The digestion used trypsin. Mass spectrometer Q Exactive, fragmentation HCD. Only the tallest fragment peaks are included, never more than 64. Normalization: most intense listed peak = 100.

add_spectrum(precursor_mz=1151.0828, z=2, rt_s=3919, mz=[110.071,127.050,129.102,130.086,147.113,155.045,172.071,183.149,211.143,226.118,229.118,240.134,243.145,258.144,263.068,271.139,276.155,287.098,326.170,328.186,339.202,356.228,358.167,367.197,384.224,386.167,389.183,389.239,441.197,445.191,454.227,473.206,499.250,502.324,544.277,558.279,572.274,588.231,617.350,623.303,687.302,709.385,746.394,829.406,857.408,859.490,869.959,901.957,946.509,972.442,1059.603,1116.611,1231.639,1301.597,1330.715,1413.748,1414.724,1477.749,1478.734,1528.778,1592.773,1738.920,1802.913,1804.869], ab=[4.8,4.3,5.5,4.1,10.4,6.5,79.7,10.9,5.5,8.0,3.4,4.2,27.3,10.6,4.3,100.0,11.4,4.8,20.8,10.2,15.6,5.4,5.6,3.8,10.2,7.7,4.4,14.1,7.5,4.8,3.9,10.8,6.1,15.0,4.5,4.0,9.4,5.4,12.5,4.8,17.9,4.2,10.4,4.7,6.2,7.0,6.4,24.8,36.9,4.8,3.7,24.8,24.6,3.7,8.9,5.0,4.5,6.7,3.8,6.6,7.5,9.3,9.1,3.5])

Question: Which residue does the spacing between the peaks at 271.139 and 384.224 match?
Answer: The gap equals 113.085 and corresponds to leucine or isoleucine (L/I), which has a residue mass of 113.084.

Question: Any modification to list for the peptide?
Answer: Yes. To be listed: oxidation on M9.

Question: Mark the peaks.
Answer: 147.113 y1 +K, 276.155 y2 +E, 389.239 y3 +L, 502.324 y4 +L, 617.350 y5 +D, 746.394 y6 +E, 946.509 y8 +SL, 1059.603 y9 +I, 1116.611 y10 +G, 1231.639 y11 +D, 1330.715 y12 +V, 1477.749 y13 +M(+15.99), 1592.773 y14 +D, 1802.913 y16 +PL, 901.957 y16++, 172.071 b2 +GN, 271.139 b3 +V, 384.224 b4 +I, 499.250 b5 +D, 709.385 b7 +PL, 129.102 y1-H2O, 130.086 y1-NH3, 258.144 y2-H2O, 1413.748 y13-CH4SO, 1528.778 y14-CH4SO, 1738.920 y16-CH4SO, 869.959 y16-CH4SO++, 155.045 b2-NH3, 367.197 b4-NH3, 243.145 a3, 356.228 a4, 183.149 int(PL-CO), 211.143 int(PL), 229.118 int(ID), 263.068 int(DM(+15.99)), 326.170 int(IDP), 328.186 int(VID), 441.197 int(DPLD), 445.191 int(SLED), 473.206 int(PLDM(+15.99)), 572.274 int(PLDM(+15.99)V), 687.302 int(PLDM(+15.99)VD)

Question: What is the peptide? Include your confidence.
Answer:
* GNVIDPLDM(+15.99)VDGISLEDLLEK (0.99)

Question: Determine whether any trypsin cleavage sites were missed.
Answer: Zero.

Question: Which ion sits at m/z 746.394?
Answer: Assignment for m/z 746.394: y6, i.e. the last 6 residues (EDLLEK), charge 1+.

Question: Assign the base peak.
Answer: That peak, m/z 271.139, is b3: the first 3 residues (GNV), charge 1+.